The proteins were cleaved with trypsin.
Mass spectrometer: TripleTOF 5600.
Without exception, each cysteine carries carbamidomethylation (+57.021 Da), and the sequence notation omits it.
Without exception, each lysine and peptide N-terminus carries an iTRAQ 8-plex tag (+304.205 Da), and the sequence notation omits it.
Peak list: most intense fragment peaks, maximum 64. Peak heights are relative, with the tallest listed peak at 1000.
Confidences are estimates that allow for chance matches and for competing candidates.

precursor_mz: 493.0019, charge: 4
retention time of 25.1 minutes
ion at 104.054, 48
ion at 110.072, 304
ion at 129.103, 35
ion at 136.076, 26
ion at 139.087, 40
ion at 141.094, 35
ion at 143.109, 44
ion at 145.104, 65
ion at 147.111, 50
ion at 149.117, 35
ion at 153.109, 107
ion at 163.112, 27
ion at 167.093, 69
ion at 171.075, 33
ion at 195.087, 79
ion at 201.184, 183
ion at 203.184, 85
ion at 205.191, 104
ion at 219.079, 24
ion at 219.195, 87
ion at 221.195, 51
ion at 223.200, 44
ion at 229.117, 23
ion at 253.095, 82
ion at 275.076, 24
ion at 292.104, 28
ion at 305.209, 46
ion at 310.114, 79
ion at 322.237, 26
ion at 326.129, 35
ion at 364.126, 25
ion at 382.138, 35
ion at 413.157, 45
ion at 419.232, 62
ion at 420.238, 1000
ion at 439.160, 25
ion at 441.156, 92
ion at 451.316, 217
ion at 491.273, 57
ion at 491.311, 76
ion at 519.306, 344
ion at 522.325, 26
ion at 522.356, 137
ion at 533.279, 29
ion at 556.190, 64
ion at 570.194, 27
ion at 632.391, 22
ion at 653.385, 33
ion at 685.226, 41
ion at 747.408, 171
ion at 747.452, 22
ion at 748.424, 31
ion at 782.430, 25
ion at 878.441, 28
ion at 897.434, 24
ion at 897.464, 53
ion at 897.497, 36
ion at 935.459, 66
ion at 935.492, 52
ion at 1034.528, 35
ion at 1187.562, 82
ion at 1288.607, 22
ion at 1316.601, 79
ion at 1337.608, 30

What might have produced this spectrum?
DVLDMGHDEMAK
Estimated confidence: secure
Also possible: none found

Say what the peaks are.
[(420.238, "b1"), (519.306, "b2"), (110.072, "imm. H"), (451.316, "y1"), (747.408, "b4"), (522.356, "y2"), (441.156, "int. DMGH"), (253.095, "int. HD"), (1187.562, "b8"), (195.087, "int. GH"), (310.114, "int. GHD"), (1316.601, "b9"), (491.311, "a2"), (167.093, "int. GH-28"), (897.464, "y5"), (935.492, "b6"), (104.054, "imm. M"), (326.129, "int. MGH"), (1034.528, "y6"), (653.385, "y3"), (1337.608, "y9"), (782.430, "y4"), (229.117, "int. LD"), (1288.607, "a9"), (632.391, "b3")]

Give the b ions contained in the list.
b1, b2, b3, b4, b6, b8 and b9.

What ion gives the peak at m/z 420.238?
m/z 420.238, ion b1, the first residue (D), charge 1+.

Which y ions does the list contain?
y1, y2, y3, y4, y5, y6 and y9.

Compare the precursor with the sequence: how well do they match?
m/z (calc) = 493.0049; error = -6.1 ppm.